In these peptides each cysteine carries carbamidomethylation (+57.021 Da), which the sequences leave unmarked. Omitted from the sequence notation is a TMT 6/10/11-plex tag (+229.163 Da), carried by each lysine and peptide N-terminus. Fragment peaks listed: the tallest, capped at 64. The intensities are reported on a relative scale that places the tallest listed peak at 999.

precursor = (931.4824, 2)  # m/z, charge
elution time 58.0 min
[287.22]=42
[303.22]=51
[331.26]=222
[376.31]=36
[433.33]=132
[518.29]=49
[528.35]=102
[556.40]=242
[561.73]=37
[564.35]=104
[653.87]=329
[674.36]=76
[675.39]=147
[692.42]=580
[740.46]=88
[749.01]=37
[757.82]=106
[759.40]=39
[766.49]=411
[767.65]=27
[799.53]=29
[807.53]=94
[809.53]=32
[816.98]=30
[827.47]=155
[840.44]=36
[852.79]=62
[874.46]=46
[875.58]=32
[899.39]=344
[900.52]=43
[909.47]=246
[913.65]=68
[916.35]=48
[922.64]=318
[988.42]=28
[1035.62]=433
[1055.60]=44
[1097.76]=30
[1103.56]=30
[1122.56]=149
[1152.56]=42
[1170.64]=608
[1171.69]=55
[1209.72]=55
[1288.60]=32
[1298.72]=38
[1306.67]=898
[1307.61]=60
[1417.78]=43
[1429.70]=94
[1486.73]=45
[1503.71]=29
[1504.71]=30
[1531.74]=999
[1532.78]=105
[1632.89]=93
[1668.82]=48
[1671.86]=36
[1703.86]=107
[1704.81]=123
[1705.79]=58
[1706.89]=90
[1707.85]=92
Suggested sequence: TPQPSSPMDQMGK
Est. probability: 0.99
PTMs: only the fixed ones
Elemental formula: C73[13C]8H134N18[15N]2O25S2
Precursor mass error: +1.2 ppm
Share of listed intensity explained: 78%
Bonds covered: 10 of 12
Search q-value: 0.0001
Protein: AT-rich interactive domain-containing protein 1A (ARID1A, O14497)
Taxon: Homo sapiens
Assignments: 1531.74 is y12, 1306.67 is y10, 1170.64 is b9, 692.42 is y4, 1035.62 is y7, 766.49 is y12²⁺, 653.87 is y10²⁺, 922.64 is p-H2O²⁺, 556.40 is b3, 331.26 is b1, 827.47 is b6, 1122.56 is y8, 675.39 is y4-NH3, 433.33 is y2, 1532.78 is y12 iso1, 564.35 is y3, 528.35 is a3, 807.53 is y5, 1429.70 is b11, 740.46 is b5, 674.36 is y4-H2O, 1307.61 is y10 iso1, 1209.72 is y9, 1171.69 is b9 iso1, 303.22 is a1, 518.29 is y7²⁺, 1486.73 is b12, 1055.60 is b8, 1417.78 is y11-NH3, 1152.56 is b9-H2O, 1298.72 is b10, 561.73 is y8²⁺, 376.31 is y1, 809.53 is b6-H2O, 1288.60 is y10-H2O, 799.53 is a6

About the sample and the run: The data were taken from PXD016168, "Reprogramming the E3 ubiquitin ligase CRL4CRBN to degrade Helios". Source organism: Homo sapiens. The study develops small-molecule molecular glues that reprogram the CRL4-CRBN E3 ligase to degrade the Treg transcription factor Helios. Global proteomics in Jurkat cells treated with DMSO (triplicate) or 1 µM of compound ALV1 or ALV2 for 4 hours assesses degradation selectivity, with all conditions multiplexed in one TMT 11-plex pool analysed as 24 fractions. The sample: run type: fraction series; strain: Jurkat; material: cells; health: T-cell acute lymphoblastic leukemia cell line; time: 4 hours; tmt channels: vehicle (DMSO) x3, ALV1 1 µM, ALV2 1 µM; fraction: 10. Protein digestion was performed with trypsin. How were the spectra acquired? On Orbitrap Fusion Lumos, using CID. MS2 resolution: low (0.5 m/z tolerance).